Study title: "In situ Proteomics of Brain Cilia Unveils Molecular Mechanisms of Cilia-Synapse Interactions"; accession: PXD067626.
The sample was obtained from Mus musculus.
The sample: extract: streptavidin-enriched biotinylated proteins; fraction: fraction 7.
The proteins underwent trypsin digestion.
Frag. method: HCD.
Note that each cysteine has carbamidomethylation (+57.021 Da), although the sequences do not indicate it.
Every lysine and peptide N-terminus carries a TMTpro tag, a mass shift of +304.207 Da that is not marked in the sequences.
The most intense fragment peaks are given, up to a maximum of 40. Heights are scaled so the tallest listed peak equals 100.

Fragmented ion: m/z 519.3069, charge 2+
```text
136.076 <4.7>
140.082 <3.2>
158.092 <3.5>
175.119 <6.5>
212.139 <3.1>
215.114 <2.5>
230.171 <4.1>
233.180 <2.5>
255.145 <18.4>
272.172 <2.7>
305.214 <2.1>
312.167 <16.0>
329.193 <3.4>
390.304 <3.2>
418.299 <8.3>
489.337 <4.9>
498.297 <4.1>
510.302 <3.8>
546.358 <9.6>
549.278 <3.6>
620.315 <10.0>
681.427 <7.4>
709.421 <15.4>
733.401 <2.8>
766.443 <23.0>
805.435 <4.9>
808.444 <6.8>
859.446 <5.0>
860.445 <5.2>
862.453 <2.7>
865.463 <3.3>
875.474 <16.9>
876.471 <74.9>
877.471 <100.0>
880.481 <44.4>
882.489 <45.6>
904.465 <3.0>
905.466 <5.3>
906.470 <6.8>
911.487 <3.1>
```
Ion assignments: 766.44 (b5), 255.15 (y2-NH3), 312.17 (y3-NH3), 709.42 (b4), 620.32 (y6), 546.36 (b3), 418.30 (b1), 681.43 (a4), 175.12 (y1), 489.34 (b2), 136.08 (Imm-Y), 510.30 (precursor-H2O^2+), 549.28 (y5), 158.09 (y1-NH3), 329.19 (y3), 390.30 (a1), 272.17 (y2), 305.21 (intact tag)
Interpretation: LAGYGPR, probability 0.99
Monoisotopic mass: 1036.5990 Da | Precursor error: +0.2 ppm | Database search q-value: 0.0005 | Precursor neutral mass: 1036.599 Da | Residues the ladder does not order: none